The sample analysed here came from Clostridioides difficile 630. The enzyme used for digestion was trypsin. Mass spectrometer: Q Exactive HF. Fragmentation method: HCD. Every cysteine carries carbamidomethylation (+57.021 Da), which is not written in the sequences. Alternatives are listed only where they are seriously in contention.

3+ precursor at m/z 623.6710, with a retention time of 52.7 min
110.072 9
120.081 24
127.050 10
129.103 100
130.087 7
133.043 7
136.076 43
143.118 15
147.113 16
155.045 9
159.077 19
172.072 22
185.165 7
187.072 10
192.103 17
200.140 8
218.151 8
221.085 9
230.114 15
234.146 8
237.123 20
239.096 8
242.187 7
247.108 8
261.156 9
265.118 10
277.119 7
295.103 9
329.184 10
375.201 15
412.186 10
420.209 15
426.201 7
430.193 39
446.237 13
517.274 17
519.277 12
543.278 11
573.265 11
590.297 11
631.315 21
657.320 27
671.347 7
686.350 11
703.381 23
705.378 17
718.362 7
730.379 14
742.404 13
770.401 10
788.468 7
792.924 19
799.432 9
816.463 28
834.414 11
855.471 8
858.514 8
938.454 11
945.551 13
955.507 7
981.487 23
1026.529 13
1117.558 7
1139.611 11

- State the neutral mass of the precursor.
  Result 1867.991 Da; calc: (m/z − 1.00728) × 3.

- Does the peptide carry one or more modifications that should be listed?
  No, there is none to report.

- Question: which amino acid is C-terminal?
  K, that is, lysine.

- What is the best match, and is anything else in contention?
  #1 GNITNLRADAIVNAANNK | very high

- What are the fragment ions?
  y1-H2O+ 129.103
y1-NH3+ 130.087
y1+ 147.113
b2-NH3+ 155.045
b2+ 172.072
y2+ 261.156
int. NIT 329.184
y3+ 375.201
y4+ 446.237
y5+ 517.274
y6+ 631.315
b14-H2O++ 703.381
y7+ 730.379
y14++ 742.404
y15++ 792.924
b9+ 955.507
b10+ 1026.529
b11+ 1139.611

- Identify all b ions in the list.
  b2, b9, b10 and b11.

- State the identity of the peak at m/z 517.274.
  At m/z 517.274 the ion is y5+, which denotes the last 5 residues (AANNK), charge 1+.